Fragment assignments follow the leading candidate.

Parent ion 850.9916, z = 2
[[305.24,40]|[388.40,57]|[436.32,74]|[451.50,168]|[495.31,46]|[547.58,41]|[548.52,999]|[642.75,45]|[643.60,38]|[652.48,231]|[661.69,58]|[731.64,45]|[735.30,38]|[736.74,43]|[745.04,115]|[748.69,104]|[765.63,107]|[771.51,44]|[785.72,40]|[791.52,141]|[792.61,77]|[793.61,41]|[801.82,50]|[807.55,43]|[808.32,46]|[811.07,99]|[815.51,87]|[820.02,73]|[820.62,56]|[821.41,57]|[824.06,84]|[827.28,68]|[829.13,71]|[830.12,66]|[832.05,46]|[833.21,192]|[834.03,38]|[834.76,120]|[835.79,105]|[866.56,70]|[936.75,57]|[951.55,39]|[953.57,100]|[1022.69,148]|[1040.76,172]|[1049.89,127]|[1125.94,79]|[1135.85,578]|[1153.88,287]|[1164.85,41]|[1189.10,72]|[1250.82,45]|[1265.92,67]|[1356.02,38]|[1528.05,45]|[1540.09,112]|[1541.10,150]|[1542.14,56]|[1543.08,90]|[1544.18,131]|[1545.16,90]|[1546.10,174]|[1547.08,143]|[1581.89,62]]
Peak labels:
| m/z | ion |
|---|---|
| 451.50 | y1 |
| 548.52 | y2 |
| 661.69 | y3 |
| 748.69 | y4 |
| 936.75 | y6 |
| 1049.89 | y7 |
| 1164.85 | y8 |
| 1265.92 | y9 |
| 436.32 | b1 |
| 652.48 | b3 |
| 765.63 | b4 |
| 866.56 | b5 |
| 953.57 | b6 |
| 1040.76 | b7 |
| 1153.88 | b8 |
| 1250.82 | b9 |
| 731.64 | y4-NH3 |
| 1022.69 | b7-H2O |
| 1135.85 | b8-H2O |
Candidate sequences:
* [TMTpro]-MTDLTSSIPK[TMTpro] (confidence 99%)
Modified residues: a TMTpro tag on the N-terminus and a TMTpro tag on K10; Mass error: +0.6 ppm; Matched intensity: 51%; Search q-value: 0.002; Protein: Translation initiation factor eIF2B subunit gamma (EIF2B3, Q9NR50); Species: Homo sapiens; Residues whose order the peaks leave open: none

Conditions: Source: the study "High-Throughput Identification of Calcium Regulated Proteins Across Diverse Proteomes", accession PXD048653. Biological source: Homo sapiens. Sample details: strain: HEK293T; material: cell lysate, soluble fraction after heating; treatment: thermal gradient 42-62 °C (PISA). Proteolytic enzyme: trypsin. Acquisition: CID on Orbitrap Eclipse. Expect fragment mass errors of up to 0.5 m/z.